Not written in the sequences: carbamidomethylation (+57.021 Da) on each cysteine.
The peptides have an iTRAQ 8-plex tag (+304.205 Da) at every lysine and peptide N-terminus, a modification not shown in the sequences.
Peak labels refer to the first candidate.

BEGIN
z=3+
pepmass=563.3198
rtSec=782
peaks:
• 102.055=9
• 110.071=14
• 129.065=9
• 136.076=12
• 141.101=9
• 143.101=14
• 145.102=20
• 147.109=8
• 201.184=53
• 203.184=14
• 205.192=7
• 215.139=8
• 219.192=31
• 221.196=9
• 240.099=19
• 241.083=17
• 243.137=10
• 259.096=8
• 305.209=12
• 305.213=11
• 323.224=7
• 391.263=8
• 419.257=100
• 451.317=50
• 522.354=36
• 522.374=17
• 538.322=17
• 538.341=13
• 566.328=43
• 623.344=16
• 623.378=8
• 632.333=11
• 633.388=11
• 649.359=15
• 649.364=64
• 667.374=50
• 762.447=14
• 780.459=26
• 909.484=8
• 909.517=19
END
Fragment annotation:
- y1, 451.317
- y2, 522.354
- b1, 419.257
- b2, 566.328
- b3, 667.374
- b4, 780.459
- y3-NH3, 633.388
- b3-H2O, 649.359
- b4-H2O, 762.447
- a1, 391.263
- a2, 538.322
- int. TL, 215.139
- int. LE, 243.137
- Imm-E, 102.055
- intact tag, 305.213
Best hit: NFTLEEQAK
Conf.: 0.99
Formula: C61[13C]14H122N18[15N]2O23
Monoisotopic mass: 1686.9402 Da
Precursor mass error: -1.6 ppm
Bonds covered: 6 of 8
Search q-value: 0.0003
Precursor neutral mass: 1686.938 Da

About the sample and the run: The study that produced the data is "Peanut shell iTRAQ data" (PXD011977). Derived from Arachis hypogaea. Conditions of this sample: run type: fraction series; material: shell; extract: high-pH reversed-phase peptide fraction; itraq channels: mixed treatment conditions. Proteolysis: trypsin. Instrument: TripleTOF 5600.